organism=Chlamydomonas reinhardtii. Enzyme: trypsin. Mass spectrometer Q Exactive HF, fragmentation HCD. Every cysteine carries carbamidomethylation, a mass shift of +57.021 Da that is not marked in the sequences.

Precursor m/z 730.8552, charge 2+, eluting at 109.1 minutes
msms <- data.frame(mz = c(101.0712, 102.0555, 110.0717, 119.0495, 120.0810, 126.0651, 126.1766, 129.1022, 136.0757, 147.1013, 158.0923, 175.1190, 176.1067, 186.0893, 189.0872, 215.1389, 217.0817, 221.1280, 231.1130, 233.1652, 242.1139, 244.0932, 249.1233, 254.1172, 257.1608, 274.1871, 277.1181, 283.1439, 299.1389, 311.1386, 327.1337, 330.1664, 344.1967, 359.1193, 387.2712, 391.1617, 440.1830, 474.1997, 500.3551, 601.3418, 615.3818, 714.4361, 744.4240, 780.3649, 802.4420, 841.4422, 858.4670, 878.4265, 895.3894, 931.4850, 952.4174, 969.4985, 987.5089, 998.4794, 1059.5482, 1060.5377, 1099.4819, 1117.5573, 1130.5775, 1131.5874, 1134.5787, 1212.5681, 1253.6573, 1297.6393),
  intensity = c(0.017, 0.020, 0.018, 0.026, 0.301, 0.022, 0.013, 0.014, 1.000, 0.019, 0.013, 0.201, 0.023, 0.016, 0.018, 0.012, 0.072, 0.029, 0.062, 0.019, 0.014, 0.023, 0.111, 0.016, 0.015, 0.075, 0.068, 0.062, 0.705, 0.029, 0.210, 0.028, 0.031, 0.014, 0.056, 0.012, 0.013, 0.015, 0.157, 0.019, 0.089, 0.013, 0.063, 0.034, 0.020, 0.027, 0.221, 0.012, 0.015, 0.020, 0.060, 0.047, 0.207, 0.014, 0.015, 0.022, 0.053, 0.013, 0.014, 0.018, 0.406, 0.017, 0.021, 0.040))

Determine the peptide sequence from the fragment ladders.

The precursor's neutral mass is 1459.696 Da, given m/z 730.8552 and charge 2+.

The y ions, taken from the C-terminus, build up from water plus a proton (19.018):
y1 175.1190: +156.1012 = R
y2 274.1871: +99.0681 = V
y3 387.2712: +113.0841 = L/I
y4 500.3551: +113.0839 = L/I
y5 615.3818: +115.0267 = D
y6 744.4240: +129.0422 = E
y7 858.4670: +114.0430 = N
y8 987.5089: +129.0419 = E
y9 1134.5787: +147.0698 = F
y10 1297.6393: +163.0606 = Y
From: last y ion; to: whole peptide (MH+); difference: 163.06 = Y

b ions in order from the N-terminus, measured from a proton (1.007):
b2 327.1337: +326.1264 = possibly Y + Y
b3 474.1997: +147.0660 = F

The matched sequence, YYFENEDLIVR, has a theoretical mass of 1459.698 Da. The steps do not tell L from I, so the letters chosen there are not shown by the ladders.

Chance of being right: 0.99
Peak annotations:
y1 175.1190
y2 274.1871
y3 387.2712
y4 500.3551
y5 615.3818
y6 744.4240
y7 858.4670
y8 987.5089
y9 1134.5787
y10 1297.6393
b2 327.1337
b3 474.1997
y1-NH3 158.0923
y2-NH3 257.1608
y7-NH3 841.4422
y8-H2O 969.4985
y9-NH3 1117.5573
a2 299.1389
internal EN 244.0932
internal FE-CO 249.1233
internal FE 277.1181
internal YF-CO 283.1439
internal YF 311.1386
internal NED 359.1193
internal FEN 391.1617
internal YFE 440.1830
Imm-E 102.0555
Imm-F 120.0810
Imm-Y 136.0757